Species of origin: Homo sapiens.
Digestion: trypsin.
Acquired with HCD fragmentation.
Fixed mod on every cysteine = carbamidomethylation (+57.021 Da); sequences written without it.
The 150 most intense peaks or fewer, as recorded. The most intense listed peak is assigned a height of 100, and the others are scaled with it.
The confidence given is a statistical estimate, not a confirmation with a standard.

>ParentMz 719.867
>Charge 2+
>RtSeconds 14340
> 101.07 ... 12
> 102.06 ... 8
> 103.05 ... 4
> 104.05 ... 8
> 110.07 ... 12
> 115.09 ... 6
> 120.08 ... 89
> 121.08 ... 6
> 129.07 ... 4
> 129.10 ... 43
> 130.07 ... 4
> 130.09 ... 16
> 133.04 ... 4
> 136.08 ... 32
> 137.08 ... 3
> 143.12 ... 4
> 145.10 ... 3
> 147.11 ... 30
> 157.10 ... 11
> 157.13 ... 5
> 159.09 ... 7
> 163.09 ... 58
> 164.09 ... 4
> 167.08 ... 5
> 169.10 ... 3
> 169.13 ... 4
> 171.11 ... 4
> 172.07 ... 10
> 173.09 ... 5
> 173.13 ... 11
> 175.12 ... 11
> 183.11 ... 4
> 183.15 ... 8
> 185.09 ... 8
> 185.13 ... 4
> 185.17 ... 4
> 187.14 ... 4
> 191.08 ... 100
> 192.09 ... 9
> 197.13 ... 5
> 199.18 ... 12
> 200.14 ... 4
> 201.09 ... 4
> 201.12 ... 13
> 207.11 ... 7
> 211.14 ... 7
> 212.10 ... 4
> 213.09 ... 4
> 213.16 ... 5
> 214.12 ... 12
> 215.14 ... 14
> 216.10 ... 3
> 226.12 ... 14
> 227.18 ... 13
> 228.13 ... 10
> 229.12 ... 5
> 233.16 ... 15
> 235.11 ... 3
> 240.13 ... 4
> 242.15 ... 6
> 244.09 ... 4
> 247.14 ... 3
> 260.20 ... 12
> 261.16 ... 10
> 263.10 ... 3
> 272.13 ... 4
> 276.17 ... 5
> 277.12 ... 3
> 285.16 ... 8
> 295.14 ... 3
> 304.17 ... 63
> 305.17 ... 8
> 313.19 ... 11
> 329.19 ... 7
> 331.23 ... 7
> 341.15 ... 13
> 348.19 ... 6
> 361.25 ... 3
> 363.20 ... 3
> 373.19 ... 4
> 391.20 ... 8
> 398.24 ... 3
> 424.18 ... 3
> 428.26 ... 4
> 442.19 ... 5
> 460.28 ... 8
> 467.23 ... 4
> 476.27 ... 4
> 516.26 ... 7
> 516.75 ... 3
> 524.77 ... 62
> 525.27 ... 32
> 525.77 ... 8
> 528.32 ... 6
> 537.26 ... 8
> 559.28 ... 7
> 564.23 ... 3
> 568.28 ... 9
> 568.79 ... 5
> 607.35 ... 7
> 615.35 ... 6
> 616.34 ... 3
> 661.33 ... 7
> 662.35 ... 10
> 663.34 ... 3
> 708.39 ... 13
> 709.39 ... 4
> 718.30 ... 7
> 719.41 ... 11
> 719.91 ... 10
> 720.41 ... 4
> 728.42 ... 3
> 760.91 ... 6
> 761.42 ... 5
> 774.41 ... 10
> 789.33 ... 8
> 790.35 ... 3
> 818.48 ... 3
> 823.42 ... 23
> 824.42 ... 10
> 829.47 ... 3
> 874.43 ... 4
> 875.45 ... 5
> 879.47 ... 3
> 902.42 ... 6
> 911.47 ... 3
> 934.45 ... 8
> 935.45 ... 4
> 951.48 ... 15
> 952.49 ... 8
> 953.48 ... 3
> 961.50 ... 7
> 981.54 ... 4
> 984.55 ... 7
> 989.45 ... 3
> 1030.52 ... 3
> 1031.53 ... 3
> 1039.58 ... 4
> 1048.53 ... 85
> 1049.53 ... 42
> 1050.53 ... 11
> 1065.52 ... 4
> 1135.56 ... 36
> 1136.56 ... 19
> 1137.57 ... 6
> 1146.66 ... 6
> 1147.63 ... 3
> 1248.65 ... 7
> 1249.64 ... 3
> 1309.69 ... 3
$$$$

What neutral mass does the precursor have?
Taking the proton mass 1.00728 off the m/z and then multiplying by 2 gives 1437.719 Da.

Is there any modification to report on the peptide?
Yes, report carbamylation on the N-terminus.

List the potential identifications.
{"[Carbamyl]-FLSPQDTFEALK": 0.99}

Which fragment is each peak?
y1 at 147.11; y2 at 260.20; y3 at 331.23; y4 at 460.28; y5 at 607.35; y6 at 708.39; y7 at 823.42; y8 at 951.48; y9 at 1048.53; y9++ at 524.77; y10 at 1135.56; y10++ at 568.28; y11 at 1248.65; b1 at 191.08; b2 at 304.17; b3 at 391.20; y1-H2O at 129.10; y1-NH3 at 130.09; y8-NH3 at 934.45; y8-H2O++ at 467.23; y9-H2O at 1030.52; y9-NH3++ at 516.26; y10-H2O++ at 559.28; b3-H2O at 373.19; a1 at 163.09; a2 at 276.17; a3 at 363.20; internal SP-CO at 157.10; internal AL-CO at 157.13; internal SP-H2O at 167.08; internal EA-CO at 173.09; internal LS-CO at 173.13; internal LS-H2O at 183.11; internal SP at 185.09; internal AL at 185.13; internal EA at 201.09; internal LS at 201.12; internal QD-CO at 216.10; internal PQ at 226.12; internal QD at 244.09; internal FE at 277.12; internal PQD at 341.15; Q immonium at 101.07; E immonium at 102.06; F immonium at 120.08; F immonium 13C at 121.08; a1 13C at 164.09; b1 13C at 192.09; b2 13C at 305.17; y9++ 13C at 525.27; y9++ 13C2 at 525.77; y10++ 13C at 568.79; y7 13C at 824.42; y8-NH3 13C at 935.45; y8 13C at 952.49; y9-H2O 13C at 1031.53; y9 13C at 1049.53; y9 13C2 at 1050.53; y10 13C at 1136.56; y10 13C2 at 1137.57

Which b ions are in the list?
b1, b2 and b3.

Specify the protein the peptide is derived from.
RNA-binding protein 12 (RBM12, Q9NTZ6), residues 350 to 361.

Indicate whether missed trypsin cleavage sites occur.
No, none.

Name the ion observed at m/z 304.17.
The ion b2 gives the peak at m/z 304.17; it corresponds to the first 2 residues (FL), charge 1+.